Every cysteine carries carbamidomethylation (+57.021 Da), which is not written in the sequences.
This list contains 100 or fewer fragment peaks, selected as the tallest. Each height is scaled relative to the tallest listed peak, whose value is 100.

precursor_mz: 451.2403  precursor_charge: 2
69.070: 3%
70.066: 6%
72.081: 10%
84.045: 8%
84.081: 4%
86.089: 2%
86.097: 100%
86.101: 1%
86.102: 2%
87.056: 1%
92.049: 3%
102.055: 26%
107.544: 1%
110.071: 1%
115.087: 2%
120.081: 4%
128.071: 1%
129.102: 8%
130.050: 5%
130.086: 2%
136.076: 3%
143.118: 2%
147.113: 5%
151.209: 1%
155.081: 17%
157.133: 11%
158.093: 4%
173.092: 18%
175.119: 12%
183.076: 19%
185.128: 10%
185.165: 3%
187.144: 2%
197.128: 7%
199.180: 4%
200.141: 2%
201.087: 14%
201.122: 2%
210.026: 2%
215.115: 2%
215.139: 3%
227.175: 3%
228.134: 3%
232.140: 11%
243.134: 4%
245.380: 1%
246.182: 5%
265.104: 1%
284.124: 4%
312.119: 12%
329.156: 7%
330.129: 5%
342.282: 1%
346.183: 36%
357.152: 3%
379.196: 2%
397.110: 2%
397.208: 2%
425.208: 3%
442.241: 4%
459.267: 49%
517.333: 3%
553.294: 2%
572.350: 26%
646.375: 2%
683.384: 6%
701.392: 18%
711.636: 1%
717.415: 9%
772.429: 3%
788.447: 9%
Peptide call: EAELINGR
How sure: 35%
Could also be: EAELLNGR [30%]; EAEIINGR [30%]
Leucine and isoleucine cannot be told apart here.
Explained peaks for the leading candidate:
| m/z | ion |
|---|---|
| 175.119 | y1+ |
| 232.140 | y2+ |
| 346.183 | y3+ |
| 459.267 | y4+ |
| 572.350 | y5+ |
| 701.392 | y6+ |
| 772.429 | y7+ |
| 201.087 | b2+ |
| 330.129 | b3+ |
| 158.093 | y1-NH3+ |
| 215.115 | y2-NH3+ |
| 329.156 | y3-NH3+ |
| 683.384 | y6-H2O+ |
| 183.076 | b2-H2O+ |
| 312.119 | b3-H2O+ |
| 102.055 | a1+ |
| 173.092 | a2+ |
| 199.180 | internal LI-CO |
| 200.141 | internal IN-CO |
| 215.139 | internal EL-CO |
| 227.175 | internal LI |
| 228.134 | internal IN |
| 243.134 | internal EL |
| 84.045 | E-H2O immonium |
| 86.097 | L/I immonium |
| 87.056 | N immonium |

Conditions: The sample: organism: bacterioplankton community (unclassified bacteria); material: seawater, 0.2-3 µm filter fraction (free-living bacteria); setting: coastal North Sea, 1 m depth, spring phytoplankton bloom; time: sampling day 7; time of day: 9 pm (late); fraction: gel slice 20. Peptides were generated by digestion with trypsin. MS/MS on Q Exactive, fragmentation by HCD.